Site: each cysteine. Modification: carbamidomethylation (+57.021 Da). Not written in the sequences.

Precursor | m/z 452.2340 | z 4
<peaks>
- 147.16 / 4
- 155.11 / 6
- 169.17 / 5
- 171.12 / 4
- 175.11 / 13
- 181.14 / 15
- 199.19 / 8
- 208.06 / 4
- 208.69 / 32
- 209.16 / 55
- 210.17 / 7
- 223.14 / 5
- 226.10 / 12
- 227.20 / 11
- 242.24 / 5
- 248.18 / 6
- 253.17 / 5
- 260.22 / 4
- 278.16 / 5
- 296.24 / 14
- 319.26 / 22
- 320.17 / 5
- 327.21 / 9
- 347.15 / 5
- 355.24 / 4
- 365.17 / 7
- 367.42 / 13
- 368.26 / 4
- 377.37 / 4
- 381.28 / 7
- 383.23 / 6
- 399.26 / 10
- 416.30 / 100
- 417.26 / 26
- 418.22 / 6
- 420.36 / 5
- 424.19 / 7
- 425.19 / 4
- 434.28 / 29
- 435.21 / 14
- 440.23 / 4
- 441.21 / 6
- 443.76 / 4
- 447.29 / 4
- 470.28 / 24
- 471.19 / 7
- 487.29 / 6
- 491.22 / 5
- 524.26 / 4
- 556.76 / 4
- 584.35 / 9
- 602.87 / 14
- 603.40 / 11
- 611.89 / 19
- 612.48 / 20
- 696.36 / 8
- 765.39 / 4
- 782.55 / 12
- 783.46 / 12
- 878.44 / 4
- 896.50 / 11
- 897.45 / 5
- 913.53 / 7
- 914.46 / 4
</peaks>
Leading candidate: HASSSPESLKPTPAPGSR
Confidence: 0.99
Modifications: none
Chemical formula: C76H124N24O27
Calculated mass: 1804.9068 Da
Precursor error: +0.1 ppm
Explained intensity: 57%
Bonds covered: 13 of 17
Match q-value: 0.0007
Source protein: Serine/arginine repetitive matrix protein 2 (Srrm2, Q8BTI8)
Residues: 431-448
Protein's organism: Mus musculus
Peak identities: {"175.11": "y1 +R", "319.26": "y3 +GS", "416.30": "y4 +P", "208.69": "y4^2+", "487.29": "y5 +A", "584.35": "y6 +P", "782.55": "y8 +PT", "209.16": "b2 +HA", "296.24": "b3 +S", "383.23": "b4 +S", "470.28": "b5 +S", "696.36": "b7 +PE", "783.46": "b8 +S", "896.50": "b9 +L", "399.26": "y4-NH3", "278.16": "b3-H2O", "878.44": "b9-H2O", "602.87": "b12-H2O^2+", "181.14": "a2", "417.26": "y4 isotope", "471.19": "b5 isotope", "897.45": "b9 isotope"}

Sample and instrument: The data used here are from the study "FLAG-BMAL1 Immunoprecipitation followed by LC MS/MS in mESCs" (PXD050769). The material is from Mus musculus. The proteins had been digested by trypsin. Data were collected with HCD fragmentation on LTQ Orbitrap. The fragment scans are low resolution (about ±0.5 m/z).